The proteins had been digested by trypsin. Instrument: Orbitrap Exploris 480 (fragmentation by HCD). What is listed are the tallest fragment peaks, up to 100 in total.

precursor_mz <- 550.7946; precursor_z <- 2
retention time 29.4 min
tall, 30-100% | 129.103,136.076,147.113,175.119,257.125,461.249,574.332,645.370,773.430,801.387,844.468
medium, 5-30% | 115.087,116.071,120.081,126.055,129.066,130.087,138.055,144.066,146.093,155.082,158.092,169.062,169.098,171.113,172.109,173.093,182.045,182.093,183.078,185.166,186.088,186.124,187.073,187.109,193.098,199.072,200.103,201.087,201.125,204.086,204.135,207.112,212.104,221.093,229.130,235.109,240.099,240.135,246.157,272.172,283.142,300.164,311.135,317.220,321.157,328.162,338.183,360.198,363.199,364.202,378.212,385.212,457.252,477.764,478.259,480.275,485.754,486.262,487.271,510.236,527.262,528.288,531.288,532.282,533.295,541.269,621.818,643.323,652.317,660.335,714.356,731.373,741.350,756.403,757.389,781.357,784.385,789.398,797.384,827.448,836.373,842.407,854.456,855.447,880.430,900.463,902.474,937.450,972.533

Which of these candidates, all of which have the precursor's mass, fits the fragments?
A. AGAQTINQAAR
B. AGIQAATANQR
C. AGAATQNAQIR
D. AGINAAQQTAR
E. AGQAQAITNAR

Candidate E: AGQAQAITNAR.

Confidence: 99%
Fragment annotation: b2 (129.07); y1-NH3 (158.09); y1 (175.12); a3 (229.13); b3-NH3 (240.10); y2 (246.16); b3 (257.13); b4-NH3 (311.14); b4 (328.16); y3 (360.20); y7-H2O 2+ (378.21); y4 (461.25); y9-H2O 2+ (477.76); b6-NH3 (510.24); b6 (527.26); y5 (574.33); y6 (645.37); y7-NH3 (756.40); y7 (773.43); y8-NH3 (827.45); y8 (844.47); y9 (972.53)
Further peaks fit a co-eluting peptide: AEVSADAGPGAR (2+, m/z 550.77): b2 (201.09); y5 (457.25); y6 (528.29); y8 (714.36); y9 (801.39); y10 (900.46)